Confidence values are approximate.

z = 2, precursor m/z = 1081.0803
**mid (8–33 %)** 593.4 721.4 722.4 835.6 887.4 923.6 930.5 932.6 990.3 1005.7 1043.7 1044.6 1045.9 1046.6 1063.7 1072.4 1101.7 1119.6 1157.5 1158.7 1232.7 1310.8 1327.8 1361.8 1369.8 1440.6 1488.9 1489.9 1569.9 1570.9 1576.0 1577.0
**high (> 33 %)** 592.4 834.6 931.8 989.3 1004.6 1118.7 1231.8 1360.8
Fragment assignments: 592.4 (y5), 721.4 (y6), 834.6 (y7), 1004.6 (y9), 1118.7 (y10), 1231.8 (y11), 1360.8 (y12), 1488.9 (y13), 1576.0 (y14), 931.8 (y17^2), 989.3 (y18^2), 1045.9 (y19^2), 930.5 (b9), 1043.7 (b10), 1157.5 (b11), 1327.8 (b13), 1569.9 (b15), 1101.7 (y10-NH3), 1310.8 (b13-NH3), 1072.4 (prec-H2O^2), 593.4 (y5+i), 722.4 (y6+i), 835.6 (y7+i), 1005.7 (y9+i), 1044.6 (b10+i), 1119.6 (y10+i), 1158.7 (b11+i), 1232.7 (y11+i), 1361.8 (y12+i), 1489.9 (y13+i), 1570.9 (b15+i), 1577.0 (y14+i)
Candidate: ALDANTSKELNGILEGFLQK
Confidence: 99%
Mass error: +1.6 ppm | Observed mass: 2160.146 Da

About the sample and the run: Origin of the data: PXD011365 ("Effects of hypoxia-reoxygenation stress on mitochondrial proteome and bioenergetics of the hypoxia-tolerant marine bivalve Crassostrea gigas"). Sample source (organism): Magallana gigas. Sample conditions: material: gill mitochondria; extract: phosphoprotein-enriched mitochondrial proteins. Proteins were digested with trypsin. Spectra were acquired by CID fragmentation. Fragment masses are of low resolution, good to about 0.5 m/z.